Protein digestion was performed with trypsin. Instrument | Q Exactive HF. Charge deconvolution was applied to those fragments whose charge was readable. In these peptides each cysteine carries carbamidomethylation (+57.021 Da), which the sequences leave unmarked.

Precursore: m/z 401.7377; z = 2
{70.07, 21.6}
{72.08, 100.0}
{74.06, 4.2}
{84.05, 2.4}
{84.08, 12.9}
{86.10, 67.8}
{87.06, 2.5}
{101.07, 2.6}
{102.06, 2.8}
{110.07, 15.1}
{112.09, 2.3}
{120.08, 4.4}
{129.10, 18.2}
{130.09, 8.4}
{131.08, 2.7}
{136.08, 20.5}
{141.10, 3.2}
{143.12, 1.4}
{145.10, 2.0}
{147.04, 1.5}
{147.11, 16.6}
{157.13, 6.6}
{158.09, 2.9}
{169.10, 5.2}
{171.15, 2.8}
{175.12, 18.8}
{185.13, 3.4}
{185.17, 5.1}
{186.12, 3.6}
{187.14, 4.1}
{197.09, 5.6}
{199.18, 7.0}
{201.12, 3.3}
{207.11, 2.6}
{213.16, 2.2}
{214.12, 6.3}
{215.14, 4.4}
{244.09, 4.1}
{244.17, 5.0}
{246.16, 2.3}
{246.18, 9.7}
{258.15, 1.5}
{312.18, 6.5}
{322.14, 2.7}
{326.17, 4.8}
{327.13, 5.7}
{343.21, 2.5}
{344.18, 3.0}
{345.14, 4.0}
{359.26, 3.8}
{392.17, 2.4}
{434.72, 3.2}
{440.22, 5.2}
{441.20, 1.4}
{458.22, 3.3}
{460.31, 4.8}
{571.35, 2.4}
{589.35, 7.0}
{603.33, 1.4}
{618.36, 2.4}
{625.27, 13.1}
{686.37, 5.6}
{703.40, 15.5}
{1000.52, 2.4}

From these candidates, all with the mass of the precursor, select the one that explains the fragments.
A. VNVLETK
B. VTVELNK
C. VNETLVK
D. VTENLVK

C
The b and y ions that match come to 4 for A, 3 for B, 7 for C and 5 for D.

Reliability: high, 99%
Ions assigned: 72.08 -> imm. V | 86.10 -> imm. L/I | 129.10 -> y1-H2O | 147.11 -> y1 | 703.40 -> y6 | 84.08 -> imm. K-NH3 | 246.18 -> y2 | 130.09 -> y1-NH3 | 589.35 -> y5 | 214.12 -> b2 | 327.13 -> int. NET-H2O | 686.37 -> y6-NH3 | 197.09 -> b2-NH3 | 185.17 -> int. LV-CO | 326.17 -> int. ETL-H2O | 460.31 -> y4 | 215.14 -> int. TL | 74.06 -> imm. T | 244.09 -> int. NE | 187.14 -> int. TL-CO | 345.14 -> int. NET | 359.26 -> y3 | 186.12 -> a2 | 458.22 -> int. NETL | 344.18 -> int. ETL | 102.06 -> imm. E | 87.06 -> imm. N | 84.05 -> imm. E-H2O | 571.35 -> y5-H2O | 213.16 -> int. LV